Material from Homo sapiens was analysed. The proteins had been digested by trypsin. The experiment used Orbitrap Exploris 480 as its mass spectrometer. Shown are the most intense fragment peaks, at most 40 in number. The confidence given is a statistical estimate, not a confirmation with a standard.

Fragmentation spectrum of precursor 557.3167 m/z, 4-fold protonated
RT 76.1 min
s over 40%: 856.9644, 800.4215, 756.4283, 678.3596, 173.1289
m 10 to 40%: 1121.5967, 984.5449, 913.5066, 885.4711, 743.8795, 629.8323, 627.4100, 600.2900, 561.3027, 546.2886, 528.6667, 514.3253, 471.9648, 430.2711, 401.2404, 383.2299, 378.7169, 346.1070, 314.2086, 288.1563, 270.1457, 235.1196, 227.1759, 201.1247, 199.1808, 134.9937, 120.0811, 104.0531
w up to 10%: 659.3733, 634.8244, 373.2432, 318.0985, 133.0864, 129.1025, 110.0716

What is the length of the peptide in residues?
Its length is 19 residues.

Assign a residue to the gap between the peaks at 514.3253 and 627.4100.
Observed difference: 113.0847. Matching residue: leucine or isoleucine (L/I). Residue mass: 113.0841.

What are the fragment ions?
imm(M) 104.0531, imm(H) 110.0716, a2 173.1289, int. LI-CO 199.1808, b2 201.1247, int. LI 227.1759, int. PH 235.1196, b3-H2O 270.1457, b3 288.1563, int. SLI 314.2086, a4 373.2432, y6++ 378.7169, b4-H2O 383.2299, b4 401.2404, b5 514.3253, y4 546.2886, y9++ 561.3027, int. PHHVE 600.2900, b6 627.4100, y10++ 629.8323, y5 659.3733, y11++ 678.3596, y12++ 743.8795, y6 756.4283, y13++ 800.4215, y14++ 856.9644, y7 885.4711, y15++ 913.5066, y8 984.5449, y9 1121.5967

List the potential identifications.
#1 LSSLIILMPHHVEPLERLE (0.99)

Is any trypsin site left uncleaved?
Total missed: 1 (after R17).

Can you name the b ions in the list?
b2, b3, b4, b5 and b6.

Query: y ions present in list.
y4, y5, y6, y7, y8, y9, y10, y11, y12, y13, y14 and y15.

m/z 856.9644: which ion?
Peak at m/z 856.9644, assigned y14++: the last 14 residues (ILMPHHVEPLERLE), charge 2+.